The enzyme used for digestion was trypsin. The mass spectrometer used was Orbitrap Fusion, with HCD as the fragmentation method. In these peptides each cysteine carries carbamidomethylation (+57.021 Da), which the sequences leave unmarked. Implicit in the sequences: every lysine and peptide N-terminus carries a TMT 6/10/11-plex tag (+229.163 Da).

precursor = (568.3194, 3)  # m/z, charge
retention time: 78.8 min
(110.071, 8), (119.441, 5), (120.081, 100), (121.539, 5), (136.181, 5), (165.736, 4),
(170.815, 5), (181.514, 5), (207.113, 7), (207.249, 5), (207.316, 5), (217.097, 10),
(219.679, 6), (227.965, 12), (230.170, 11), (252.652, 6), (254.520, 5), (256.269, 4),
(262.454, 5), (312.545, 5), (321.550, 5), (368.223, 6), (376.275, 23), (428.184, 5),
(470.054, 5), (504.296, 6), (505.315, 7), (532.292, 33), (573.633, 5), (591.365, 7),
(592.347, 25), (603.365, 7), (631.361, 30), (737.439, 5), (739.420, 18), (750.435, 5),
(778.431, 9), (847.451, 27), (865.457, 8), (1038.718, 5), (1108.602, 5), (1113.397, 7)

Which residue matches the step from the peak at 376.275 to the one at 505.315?
Gap of 129.040 observed, consistent with residue mass 129.043 for glutamine (Q) with deamidation.

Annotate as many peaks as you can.
ion	m/z
y(1) +K	376.275
y(2) +Q[+0.9840]	505.315
y(3) +S	592.347
y(4) +F	739.420
b(4)	532.292
b(5) +V	631.361
b(6) +F	778.431
b(7) +S	865.457
b(7)-H2O	847.451
a(4)	504.296
a(5)	603.365
a(6)	750.435
imm F	120.081
whole tag	230.170

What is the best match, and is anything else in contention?
AGSSVFSVFSQ[+0.9840]K
ID confidence: 0.99

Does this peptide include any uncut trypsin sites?
No missed cleavages.